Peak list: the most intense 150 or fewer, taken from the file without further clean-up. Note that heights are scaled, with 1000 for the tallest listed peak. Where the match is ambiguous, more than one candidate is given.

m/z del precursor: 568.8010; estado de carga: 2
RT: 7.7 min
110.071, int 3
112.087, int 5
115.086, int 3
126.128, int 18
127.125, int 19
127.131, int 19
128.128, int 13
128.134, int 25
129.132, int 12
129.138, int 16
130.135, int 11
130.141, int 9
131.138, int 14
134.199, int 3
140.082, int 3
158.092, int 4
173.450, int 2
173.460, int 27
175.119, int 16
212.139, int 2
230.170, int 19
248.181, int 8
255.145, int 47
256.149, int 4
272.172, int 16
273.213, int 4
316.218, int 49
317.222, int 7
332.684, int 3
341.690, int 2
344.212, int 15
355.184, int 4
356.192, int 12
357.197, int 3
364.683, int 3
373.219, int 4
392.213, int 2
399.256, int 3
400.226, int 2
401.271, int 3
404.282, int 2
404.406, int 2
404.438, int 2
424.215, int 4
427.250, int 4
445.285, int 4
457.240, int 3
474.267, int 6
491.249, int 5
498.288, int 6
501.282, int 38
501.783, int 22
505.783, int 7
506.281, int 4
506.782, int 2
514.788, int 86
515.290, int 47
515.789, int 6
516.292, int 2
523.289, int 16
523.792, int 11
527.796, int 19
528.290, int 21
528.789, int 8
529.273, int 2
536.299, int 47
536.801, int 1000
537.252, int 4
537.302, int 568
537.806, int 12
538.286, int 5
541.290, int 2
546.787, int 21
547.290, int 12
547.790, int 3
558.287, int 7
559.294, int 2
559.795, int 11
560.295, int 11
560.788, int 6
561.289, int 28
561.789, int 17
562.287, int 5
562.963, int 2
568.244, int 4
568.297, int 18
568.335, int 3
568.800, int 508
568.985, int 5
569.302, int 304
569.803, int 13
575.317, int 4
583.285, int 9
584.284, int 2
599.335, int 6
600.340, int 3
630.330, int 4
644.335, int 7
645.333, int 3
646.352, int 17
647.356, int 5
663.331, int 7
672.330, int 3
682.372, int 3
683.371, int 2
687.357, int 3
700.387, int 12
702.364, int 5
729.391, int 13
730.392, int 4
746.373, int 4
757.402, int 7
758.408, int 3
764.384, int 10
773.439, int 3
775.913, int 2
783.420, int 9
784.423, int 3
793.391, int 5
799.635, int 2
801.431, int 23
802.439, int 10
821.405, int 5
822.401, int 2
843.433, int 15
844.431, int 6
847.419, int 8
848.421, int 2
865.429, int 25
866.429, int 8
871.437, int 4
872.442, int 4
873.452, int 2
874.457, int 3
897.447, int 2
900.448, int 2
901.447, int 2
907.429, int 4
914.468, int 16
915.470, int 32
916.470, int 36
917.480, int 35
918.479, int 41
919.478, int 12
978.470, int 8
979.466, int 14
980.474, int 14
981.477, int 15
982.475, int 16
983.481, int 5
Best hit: (tmt)-NM(ox)ATTTPR
Assignment confidence: fairly high
PTMs: a TMT 6/10/11-plex tag on the N-terminus and oxidation on M2 | Monoisotopic mass: 1135.5858 Da | Mass error: +1.4 ppm | Matched intensity: 76% | Backbone bonds with an ion: 7 of 7 | From protein: Leucine-rich repeat-containing protein 18 (LRRC18, Q8N456) | Location: 226-233 | Taxon: Homo sapiens
Fragment ions:
536.80: precursor-CH4SO^2+
537.30: precursor-CH4SO^2+ isotope
568.80: precursor^2+
569.30: precursor^2+ isotope
316.22: a1
255.15: y2-NH3
865.43: b6
128.13: tag reporter
801.43: b6-CH4SO
127.13: tag reporter
230.17: cleaved tag
127.13: tag reporter
126.13: tag reporter
646.35: y6
129.14: tag reporter
175.12: y1
272.17: y2
344.21: b1
131.14: tag reporter
729.39: y7-CH4SO
128.13: tag reporter
569.80: precursor^2+ 2nd isotope
537.81: precursor-CH4SO^2+ 2nd isotope
356.19: y3-NH3
700.39: b5-CH4SO
129.13: tag reporter
560.30: precursor-H2O^2+ isotope
130.14: tag reporter
559.80: precursor-H2O^2+
764.38: b5
802.44: b6-CH4SO isotope
130.14: tag reporter
866.43: b6 isotope
847.42: b6-H2O
317.22: a1 isotope
558.29: y5-NH3
663.33: b4
498.29: b3-CH4SO
474.27: y4
599.34: b4-CH4SO
647.36: y6 isotope
112.09: imm. R-NH3
793.39: y7
491.25: b2
158.09: y1-NH3
427.25: b2-CH4SO
373.22: y3
730.39: y7-CH4SO isotope
256.15: y2-NH3 isotope
746.37: b5-H2O
575.32: y5
457.24: y4-NH3
357.20: y3-NH3 isotope
600.34: b4-CH4SO isotope
848.42: b6-H2O isotope
559.29: y5-NH3 isotope

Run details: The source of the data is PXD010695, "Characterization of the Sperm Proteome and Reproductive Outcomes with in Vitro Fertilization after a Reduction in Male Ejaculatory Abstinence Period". Material from Homo sapiens was analysed. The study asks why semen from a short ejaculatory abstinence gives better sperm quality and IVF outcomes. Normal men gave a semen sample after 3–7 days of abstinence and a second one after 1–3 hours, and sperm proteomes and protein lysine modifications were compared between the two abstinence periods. Experimental condition: material: sperm from semen; clinical group: normal. Protein digestion was performed with trypsin. Spectra from Orbitrap Fusion, fragmentation method HCD.